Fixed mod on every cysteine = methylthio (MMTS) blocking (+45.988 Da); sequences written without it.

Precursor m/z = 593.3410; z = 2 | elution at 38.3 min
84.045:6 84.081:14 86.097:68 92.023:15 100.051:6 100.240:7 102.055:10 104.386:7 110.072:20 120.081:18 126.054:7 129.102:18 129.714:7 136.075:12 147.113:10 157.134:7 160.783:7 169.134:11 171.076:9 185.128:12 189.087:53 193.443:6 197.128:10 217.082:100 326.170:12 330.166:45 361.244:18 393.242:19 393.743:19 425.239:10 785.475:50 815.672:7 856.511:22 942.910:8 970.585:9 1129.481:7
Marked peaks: immonium E-H2O (84.05) | immonium K-NH3 (84.08) | immonium L/I (86.10) | immonium E (102.06) | y1-H2O (129.10) | y1 (147.11) | internal IA-CO (157.13) | internal PV-CO (169.13) | internal IA (185.13) | a2 (189.09) | internal PV (197.13) | b2 (217.08) | internal PVE (326.17) | b3 (330.17) | y3 (361.24) | y7^2 (393.24) | y7^2 iso1 (393.74) | internal PVEV (425.24) | y7 (785.48) | y8 (856.51)
Leading candidate: SEIAPVEVTIK [0.99]
PTMs: none
Formula: C53H92N12O18
Calculated mass: 1184.6653 Da
Precursor error: +1.8 ppm
Share of listed intensity explained: 77%
Backbone bonds with an ion: 5 of 10
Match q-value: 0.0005
Protein's organism: Diaphorina citri

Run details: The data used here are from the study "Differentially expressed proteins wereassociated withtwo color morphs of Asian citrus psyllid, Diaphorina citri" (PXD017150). Origin (species): Diaphorina citri. Proteins were digested with trypsin. MS instrument: Q Exactive.